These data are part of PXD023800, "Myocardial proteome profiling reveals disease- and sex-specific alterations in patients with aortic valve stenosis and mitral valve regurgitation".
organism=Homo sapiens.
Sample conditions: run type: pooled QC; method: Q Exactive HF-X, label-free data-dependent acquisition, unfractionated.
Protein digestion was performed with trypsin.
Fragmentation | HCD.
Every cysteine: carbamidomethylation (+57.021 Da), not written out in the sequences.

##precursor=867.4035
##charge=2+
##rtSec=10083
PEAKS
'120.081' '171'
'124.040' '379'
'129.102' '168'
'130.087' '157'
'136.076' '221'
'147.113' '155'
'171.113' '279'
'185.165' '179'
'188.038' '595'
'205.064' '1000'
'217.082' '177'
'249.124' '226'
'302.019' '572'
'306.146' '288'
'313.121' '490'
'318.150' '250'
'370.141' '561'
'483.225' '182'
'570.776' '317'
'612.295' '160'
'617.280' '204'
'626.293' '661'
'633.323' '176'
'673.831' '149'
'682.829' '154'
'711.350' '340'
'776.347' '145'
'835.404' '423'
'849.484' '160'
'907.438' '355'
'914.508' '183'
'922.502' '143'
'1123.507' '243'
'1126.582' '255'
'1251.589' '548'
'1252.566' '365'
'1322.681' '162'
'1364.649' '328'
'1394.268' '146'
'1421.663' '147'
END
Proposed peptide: TPGTWNHITDQIGM(+15.99)F [0.70]
Observed mass: 1732.792 Da
Peak identities:
y(2): 313.12
y(3): 370.14
y(4): 483.23
b(8): 907.44
b(10): 1123.51
b(11): 1251.59
b(11)^2: 626.29
b(12): 1364.65
b(12)^2: 682.83
b(13): 1421.66
b(13)^2: 711.35
y(2)-CH4SO: 249.12
b(7)-H2O: 776.35
b(11)-H2O^2: 617.28
b(12)-H2O^2: 673.83
a(2): 171.11
precursor-CH4SO^2: 835.40
GM(+15.99) internal: 205.06
TD internal: 217.08
immonium F: 120.08